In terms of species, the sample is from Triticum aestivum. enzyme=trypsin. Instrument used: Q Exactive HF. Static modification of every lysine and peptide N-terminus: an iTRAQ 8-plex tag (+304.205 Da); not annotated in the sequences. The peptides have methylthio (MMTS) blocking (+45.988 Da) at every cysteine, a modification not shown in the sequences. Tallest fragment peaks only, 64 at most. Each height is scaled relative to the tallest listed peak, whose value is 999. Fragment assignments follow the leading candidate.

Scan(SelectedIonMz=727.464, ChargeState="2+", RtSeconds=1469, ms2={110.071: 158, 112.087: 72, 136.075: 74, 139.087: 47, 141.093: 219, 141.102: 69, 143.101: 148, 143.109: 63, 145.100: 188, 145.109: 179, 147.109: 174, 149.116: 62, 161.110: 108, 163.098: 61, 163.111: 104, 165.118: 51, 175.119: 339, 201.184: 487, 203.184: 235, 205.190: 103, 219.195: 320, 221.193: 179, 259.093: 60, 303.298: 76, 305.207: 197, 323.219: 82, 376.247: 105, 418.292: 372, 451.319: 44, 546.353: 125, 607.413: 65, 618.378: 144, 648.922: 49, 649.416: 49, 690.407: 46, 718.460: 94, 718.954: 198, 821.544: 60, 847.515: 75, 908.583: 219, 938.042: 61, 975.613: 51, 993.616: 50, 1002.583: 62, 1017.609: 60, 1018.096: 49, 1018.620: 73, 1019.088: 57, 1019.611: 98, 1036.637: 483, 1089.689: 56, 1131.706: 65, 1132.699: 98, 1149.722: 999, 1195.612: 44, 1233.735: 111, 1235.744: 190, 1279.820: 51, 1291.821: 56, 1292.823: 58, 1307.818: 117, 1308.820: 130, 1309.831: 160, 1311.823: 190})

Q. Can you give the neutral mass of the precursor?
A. 1452.913 Da. Working: subtract the proton mass 1.00728 from the m/z, then multiply by 2.

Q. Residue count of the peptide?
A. 7 residues in total.

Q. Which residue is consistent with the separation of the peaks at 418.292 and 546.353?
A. The gap is 128.061, which matches glutamine (Q), residue mass 128.059.

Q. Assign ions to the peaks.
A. 175.119 -> y1 | 607.413 -> y2 | 821.544 -> y4 | 908.583 -> y5 | 1036.637 -> y6 | 418.292 -> b1 | 546.353 -> b2 | 847.515 -> b5 | 1279.820 -> b6 | 1018.620 -> y6-H2O | 1019.611 -> y6-NH3 | 718.460 -> p-H2O²⁺ | 718.954 -> p-NH3²⁺ | 112.087 -> imm. R-NH3

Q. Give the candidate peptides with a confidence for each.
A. LQSTLKR (0.95)

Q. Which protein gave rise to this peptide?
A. Nascent polypeptide-associated complex subunit beta (A0A3B6IZX6), residues 48 to 54 (other genes whose proteins hold it: 11).